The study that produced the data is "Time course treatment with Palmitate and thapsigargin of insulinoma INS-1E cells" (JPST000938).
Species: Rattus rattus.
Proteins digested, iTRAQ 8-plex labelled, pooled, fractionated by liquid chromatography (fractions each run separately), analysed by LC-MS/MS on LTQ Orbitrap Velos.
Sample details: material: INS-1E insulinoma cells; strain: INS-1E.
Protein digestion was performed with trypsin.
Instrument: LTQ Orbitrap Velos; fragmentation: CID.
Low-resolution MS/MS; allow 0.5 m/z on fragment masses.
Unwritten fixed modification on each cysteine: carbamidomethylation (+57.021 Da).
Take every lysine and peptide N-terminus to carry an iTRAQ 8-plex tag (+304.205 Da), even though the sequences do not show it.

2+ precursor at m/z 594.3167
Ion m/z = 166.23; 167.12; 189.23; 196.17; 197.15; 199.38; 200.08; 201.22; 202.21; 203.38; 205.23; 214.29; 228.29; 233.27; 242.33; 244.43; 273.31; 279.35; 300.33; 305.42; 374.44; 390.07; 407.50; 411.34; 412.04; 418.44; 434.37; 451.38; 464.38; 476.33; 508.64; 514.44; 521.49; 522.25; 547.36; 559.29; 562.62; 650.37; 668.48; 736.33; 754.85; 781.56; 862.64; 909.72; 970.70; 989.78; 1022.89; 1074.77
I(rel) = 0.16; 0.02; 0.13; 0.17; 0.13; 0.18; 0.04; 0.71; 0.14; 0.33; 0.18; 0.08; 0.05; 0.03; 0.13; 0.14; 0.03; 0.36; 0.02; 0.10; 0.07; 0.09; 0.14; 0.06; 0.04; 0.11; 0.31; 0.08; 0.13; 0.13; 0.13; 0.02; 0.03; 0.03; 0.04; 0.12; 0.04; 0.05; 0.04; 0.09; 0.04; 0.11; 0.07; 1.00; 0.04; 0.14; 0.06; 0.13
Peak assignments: [(166.23, "y1+ +F"), (279.35, "y2+ +L"), (407.50, "y3+ +Q"), (434.37, "b1+ +E"), (521.49, "b2+ +S"), (668.48, "b3+ +M(ox)"), (781.56, "b4+ +I"), (909.72, "b5+ +Q"), (1022.89, "b6+ +L")]
Proposed peptide: ESM(ox)IQLF
Assignment confidence: 99%
Lower-ranked matches: n/a
Modified residues: oxidation on M3
Chemical formula: C46[13C]7H86N11[15N]O16S
Share of listed intensity explained: 34%
Bond coverage: 6 of 6